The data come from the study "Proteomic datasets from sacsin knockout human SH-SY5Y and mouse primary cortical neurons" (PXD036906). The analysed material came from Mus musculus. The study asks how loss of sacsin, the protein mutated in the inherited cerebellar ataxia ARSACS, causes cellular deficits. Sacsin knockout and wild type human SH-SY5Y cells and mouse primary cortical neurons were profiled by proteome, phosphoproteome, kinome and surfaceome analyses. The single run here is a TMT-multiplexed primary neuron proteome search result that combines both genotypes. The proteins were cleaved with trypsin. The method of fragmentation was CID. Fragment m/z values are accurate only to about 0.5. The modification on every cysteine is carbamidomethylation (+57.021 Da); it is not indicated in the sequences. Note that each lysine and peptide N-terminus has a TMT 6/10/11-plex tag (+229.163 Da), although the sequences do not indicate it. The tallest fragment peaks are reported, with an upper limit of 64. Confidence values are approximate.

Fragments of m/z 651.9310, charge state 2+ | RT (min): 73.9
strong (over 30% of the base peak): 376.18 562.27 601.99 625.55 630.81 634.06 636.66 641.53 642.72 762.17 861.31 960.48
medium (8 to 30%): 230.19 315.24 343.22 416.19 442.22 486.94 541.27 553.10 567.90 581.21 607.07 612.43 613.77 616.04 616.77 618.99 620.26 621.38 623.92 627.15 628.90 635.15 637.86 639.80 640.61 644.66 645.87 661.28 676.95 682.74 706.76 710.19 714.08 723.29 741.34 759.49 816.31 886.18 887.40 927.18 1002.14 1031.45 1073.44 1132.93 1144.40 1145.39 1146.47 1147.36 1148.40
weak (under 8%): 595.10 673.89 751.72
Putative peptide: IVVTVWK
Match probability: 99%
Monoisotopic mass: 1301.8477 Da | Cleavages seen: 6 of 6 | Source protein: Trafficking protein particle complex subunit 14 (Trappc14, Q3UTZ3) | Taxon: Mus musculus | Measured neutral mass: 1301.847 Da | Residues the ladder does not order: none
Interpreted peaks: 315.24: a1, 343.22: b1, 376.18: y1, 442.22: b2, 541.27: b3, 562.27: y2, 642.72: parent-18^2+, 661.28: y3, 723.29: b5-18, 741.34: b5, 762.17: y4, 861.31: y5, 960.48: y6